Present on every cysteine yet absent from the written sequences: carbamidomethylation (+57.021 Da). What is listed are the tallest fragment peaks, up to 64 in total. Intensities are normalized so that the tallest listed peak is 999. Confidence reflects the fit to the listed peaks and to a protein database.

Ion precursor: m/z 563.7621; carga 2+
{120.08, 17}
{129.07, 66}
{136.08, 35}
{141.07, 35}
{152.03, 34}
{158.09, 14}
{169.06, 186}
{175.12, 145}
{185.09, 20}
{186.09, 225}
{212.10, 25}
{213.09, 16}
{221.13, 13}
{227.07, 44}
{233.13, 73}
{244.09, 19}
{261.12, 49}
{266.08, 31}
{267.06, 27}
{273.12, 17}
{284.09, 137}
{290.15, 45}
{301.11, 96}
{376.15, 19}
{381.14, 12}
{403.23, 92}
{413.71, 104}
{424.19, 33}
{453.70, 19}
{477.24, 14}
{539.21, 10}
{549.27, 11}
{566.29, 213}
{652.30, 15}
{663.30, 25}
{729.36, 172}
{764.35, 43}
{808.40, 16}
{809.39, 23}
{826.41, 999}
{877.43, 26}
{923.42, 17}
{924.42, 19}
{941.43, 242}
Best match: GQDPYYIDR [99%]
PTMs: none
Formula: C50H71N13O17
Calculated mass: 1125.5091 Da
Precursor mass error: +0.5 ppm
Bond coverage: 7 of 8
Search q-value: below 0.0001
Order not shown by the fragments: G1-Q2
What each peak is:
mz,ion
175.12,y1
290.15,y2
403.23,y3
566.29,y4
729.36,y5
826.41,y6
413.71,y6²⁺
941.43,y7
186.09,b2
301.11,b3
549.27,y4-NH3
808.40,y6-H2O
809.39,y6-NH3
923.42,y7-H2O
924.42,y7-NH3
169.06,b2-NH3
284.09,b3-NH3
381.14,b4-NH3
158.09,a2
273.12,a3
185.09,internal DP-CO
213.09,internal DP
233.13,internal PY-CO
244.09,internal QD
261.12,internal PY
376.15,internal DPY
424.19,internal PYY
539.21,internal DPYY
652.30,internal PYYID
136.08,Imm-Y
Probable second peptide in the scan: FTITADQSSR/2 at m/z 563.28, with y4 477.24, y6 663.30, y7 764.35, y8 877.43

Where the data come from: This sample is of Flavobacterium johnsoniae UW101 origin. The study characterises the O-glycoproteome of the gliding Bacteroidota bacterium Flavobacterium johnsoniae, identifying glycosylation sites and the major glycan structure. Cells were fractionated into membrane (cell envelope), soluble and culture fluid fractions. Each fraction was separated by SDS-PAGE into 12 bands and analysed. The sample: strain: UW101; extract: SDS-PAGE gel bands, trypsin digest. The sample was digested using trypsin. Acquisition instrument: Orbitrap Fusion Lumos.